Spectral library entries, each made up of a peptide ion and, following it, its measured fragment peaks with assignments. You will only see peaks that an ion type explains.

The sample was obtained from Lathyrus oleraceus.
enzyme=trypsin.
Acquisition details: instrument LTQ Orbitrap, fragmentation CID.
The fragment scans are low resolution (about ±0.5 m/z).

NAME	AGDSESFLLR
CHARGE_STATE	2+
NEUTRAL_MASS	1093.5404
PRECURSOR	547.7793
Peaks
538.91 = 100 precursor-H2O(2+);
635.40 = 69 y5;
764.44 = 27 y6;
401.31 = 23 y3;
288.21 = 22 y2;
851.44 = 20 y7;
636.41 = 19 y5 13C;
442.17 = 18 b5-H2O;
920.35 = 15 b9;
460.21 = 14 b5;
807.32 = 12 b8;
175.10 = 10 y1;
331.09 = 10 b4;
244.06 = 9 b3;
474.90 = 9 y8-H2O(2+);
902.32 = 9 b9-H2O;
789.34 = 7 b8-H2O;
966.44 = 7 y8;
483.86 = 7 y8(2+);
694.26 = 7 b7;
852.47 = 7 y7 13C;
765.45 = 6 y6 13C;
676.19 = 6 b7-H2O;
512.24 = 5 y9(2+)
END
Confidence in the match: very high, 99%

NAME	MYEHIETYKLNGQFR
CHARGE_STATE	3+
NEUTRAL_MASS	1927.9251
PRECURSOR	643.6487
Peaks
818.14 = 100 y13(2+);
753.58 = 83 y12(2+);
621.51 = 78 y5;
899.60 = 68 y14(2+);
628.57 = 66 y10(2+);
716.37 = 52 y6-H2O;
622.40 = 39 y5 13C;
734.44 = 35 y6;
684.83 = 35 y11(2+);
457.07 = 31 y11(3+);
563.98 = 30 y9(2+);
507.34 = 27 y4;
513.39 = 26 y8(2+);
1025.46 = 26 y8
END
Confidence in the match: very high, 99%

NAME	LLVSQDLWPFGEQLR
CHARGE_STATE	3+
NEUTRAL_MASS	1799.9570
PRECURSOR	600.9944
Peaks
423.85 = 100 y7(2+);
846.41 = 30 y7;
955.39 = 26 b8;
516.94 = 24 y8(2+);
769.37 = 13 b7;
478.40 = 12 b8(2+);
956.39 = 10 b8 13C;
847.42 = 8 y7 13C;
788.12 = 7 y13(2+);
749.37 = 5 y6;
770.35 = 5 b7 13C;
937.43 = 4 b8-H2O;
526.91 = 4 b9(2+);
416.24 = 3 y3;
738.43 = 3 y12(2+);
541.28 = 2 b5;
591.27 = 2 b10-H2O(2+);
750.37 = 2 y6 13C;
326.17 = 2 b3;
227.12 = 2 b2
END
Confidence in the match: very high, 99%

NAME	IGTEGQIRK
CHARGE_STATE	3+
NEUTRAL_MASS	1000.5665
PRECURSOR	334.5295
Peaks
444.91 = 100 y8(2+);
328.63 = 59 precursor-H2O(3+);
435.97 = 43 y8-H2O(2+);
416.42 = 29 y3 or y7(2+);
301.19 = 6 y5(2+);
365.80 = 3 y6(2+);
171.00 = 3 b2;
383.21 = 3 b4-H2O
END
Confidence in the match: very high, 98%

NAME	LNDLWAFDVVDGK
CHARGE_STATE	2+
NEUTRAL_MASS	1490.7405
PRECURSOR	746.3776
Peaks
1036.44 = 100 y9;
850.40 = 98 y8;
779.34 = 57 y7;
642.27 = 29 b5;
632.28 = 29 y6;
343.18 = 24 b3;
1264.56 = 22 y11;
713.31 = 17 b6;
1149.52 = 16 y10;
1288.62 = 13 b11;
1037.51 = 13 y9 13C;
851.41 = 13 y8 13C;
1173.42 = 12 b10;
456.23 = 12 b4;
696.34 = 12 b6-NH3;
860.28 = 11 b7;
319.20 = 11 y3;
428.20 = 11 a4;
1074.54 = 11 b9;
843.32 = 10 b7-NH3
END
Confidence in the match: very high, 99%